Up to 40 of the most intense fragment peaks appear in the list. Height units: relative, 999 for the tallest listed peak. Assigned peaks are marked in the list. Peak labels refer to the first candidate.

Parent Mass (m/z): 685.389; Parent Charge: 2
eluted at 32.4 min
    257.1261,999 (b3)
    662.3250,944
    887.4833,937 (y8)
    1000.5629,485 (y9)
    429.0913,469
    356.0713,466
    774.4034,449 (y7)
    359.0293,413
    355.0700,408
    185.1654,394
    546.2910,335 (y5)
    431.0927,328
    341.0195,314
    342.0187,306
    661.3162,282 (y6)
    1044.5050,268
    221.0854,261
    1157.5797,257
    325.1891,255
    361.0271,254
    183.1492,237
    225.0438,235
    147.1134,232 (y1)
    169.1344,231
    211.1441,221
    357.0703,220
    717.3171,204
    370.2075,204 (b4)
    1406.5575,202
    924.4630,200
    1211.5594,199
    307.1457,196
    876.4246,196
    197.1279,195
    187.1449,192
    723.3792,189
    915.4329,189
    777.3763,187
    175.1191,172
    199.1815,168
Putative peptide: AGQIILLDDGNLK (0.99)
Theoretical neutral mass: 1368.7613 Da
Explained intensity: 30%
Cleavages seen: 7 of 12
Order not fixed by the main ion series: A1-Q3, D9-L12

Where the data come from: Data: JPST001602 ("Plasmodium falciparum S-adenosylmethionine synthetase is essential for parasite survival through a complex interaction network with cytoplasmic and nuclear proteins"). The sample: organism: Plasmodium falciparum; strain: NF54; extract: streptavidin pull-down of biotinylated proteins; method: nanoLC-MS/MS Orbitrap Exploris 480 DDA positive mode. The protein sample was treated with trypsin for digestion. Method used for fragmentation: HCD.